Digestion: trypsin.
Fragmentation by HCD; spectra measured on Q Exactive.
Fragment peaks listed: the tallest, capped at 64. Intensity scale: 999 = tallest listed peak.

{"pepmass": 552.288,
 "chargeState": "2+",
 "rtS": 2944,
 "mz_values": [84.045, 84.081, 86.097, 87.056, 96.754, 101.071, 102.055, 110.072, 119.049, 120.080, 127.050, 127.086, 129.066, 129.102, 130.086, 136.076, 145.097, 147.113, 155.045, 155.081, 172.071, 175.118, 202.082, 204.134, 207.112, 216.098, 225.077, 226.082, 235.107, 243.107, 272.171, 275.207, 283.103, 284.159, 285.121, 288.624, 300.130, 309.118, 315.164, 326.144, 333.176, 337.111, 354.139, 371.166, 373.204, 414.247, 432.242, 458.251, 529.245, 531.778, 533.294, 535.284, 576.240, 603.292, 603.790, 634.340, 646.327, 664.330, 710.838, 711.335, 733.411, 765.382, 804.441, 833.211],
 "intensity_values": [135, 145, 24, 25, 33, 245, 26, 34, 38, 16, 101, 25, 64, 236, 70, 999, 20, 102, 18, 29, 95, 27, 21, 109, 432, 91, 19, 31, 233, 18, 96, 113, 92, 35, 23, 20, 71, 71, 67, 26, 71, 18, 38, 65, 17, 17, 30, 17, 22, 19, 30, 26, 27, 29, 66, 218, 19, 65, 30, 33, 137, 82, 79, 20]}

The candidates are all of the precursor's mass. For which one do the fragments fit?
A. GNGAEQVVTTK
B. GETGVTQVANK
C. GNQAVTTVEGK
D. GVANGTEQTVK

C, GNQAVTTVEGK. Number of matched b and y ions: 4 for A, 1 for B, 11 for C and 1 for D.

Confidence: 99%
Ions assigned: 84.045: imm(E-H2O), 84.081: imm(K-NH3), 87.056: imm(N), 101.071: imm(Q), 102.055: imm(E), 129.102: y1-H2O, 130.086: y1-NH3, 147.113: y1, 155.045: b2-NH3, 172.071: b2, 204.134: y2, 283.103: b3-NH3, 300.130: b3, 315.164: y3-H2O, 333.176: y3, 354.139: b4-NH3, 371.166: b4, 373.204: internal AVTT, 432.242: y4, 533.294: y5, 634.340: y6, 733.411: y7, 804.441: y8